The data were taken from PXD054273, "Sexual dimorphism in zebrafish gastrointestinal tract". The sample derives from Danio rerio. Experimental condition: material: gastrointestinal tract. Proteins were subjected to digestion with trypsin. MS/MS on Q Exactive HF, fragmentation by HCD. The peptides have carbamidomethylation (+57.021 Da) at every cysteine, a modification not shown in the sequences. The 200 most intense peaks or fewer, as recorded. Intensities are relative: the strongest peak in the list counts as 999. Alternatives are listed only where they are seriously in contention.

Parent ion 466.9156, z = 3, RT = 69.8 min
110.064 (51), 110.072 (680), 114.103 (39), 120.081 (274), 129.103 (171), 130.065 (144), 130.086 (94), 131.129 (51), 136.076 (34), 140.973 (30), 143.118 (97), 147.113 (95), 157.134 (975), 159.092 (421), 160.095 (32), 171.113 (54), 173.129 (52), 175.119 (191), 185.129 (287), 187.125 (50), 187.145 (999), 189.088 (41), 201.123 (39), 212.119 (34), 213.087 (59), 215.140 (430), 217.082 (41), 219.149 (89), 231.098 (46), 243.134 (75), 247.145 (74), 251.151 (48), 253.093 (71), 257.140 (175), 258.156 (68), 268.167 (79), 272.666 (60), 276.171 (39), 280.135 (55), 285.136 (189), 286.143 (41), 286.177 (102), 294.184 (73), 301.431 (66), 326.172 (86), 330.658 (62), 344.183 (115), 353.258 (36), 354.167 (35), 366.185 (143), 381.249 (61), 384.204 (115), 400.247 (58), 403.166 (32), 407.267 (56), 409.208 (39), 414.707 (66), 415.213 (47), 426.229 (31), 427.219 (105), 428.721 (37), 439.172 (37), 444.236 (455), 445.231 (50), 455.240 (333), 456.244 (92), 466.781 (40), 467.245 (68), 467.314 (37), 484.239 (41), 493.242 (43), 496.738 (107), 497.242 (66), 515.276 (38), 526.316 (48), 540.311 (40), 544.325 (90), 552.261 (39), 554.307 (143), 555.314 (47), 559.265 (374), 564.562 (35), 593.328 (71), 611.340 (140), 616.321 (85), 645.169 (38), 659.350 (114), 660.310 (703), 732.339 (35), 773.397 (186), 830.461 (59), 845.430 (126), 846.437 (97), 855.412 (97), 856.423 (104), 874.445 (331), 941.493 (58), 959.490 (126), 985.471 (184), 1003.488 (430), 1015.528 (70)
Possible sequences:
- HFVAVWDHLFK (prob. 99%)
Error: +0.4 ppm
Matched intensity: 32%
Cleavages seen: 9 of 10
Protein match: Cytochrome P450 (cyp27a3, B0UYB4)
Protein positions: 259-269
Taxon: Danio rerio
Neutral mass: 1397.725 Da
Residues whose order the peaks leave open: H1-F2
Annotated peaks: imm(H) = 110.072, imm(W) = 159.092, b4 = 455.240, imm(F) = 120.081, b2 = 285.136, a2 = 257.140, y1-H2O = 129.103, b5 = 554.307, b3-H2O = 366.185, y6 = 845.430, b3 = 384.204, y5 = 659.350, b8²⁺ = 496.738, b7+i = 856.423, y6+i = 846.437, b7 = 855.412, y1 = 147.113, y1-NH3 = 130.086, b4+i = 456.244, y4 = 544.325, y2 = 294.184, y8 = 1015.528, y6-NH3²⁺ = 414.707, b8²⁺+i = 497.242, y4²⁺ = 272.666, y3 = 407.267, y4-H2O = 526.316, b5+i = 555.314, y2-H2O = 276.171, internal WDH = 439.172, imm(W)+i = 160.095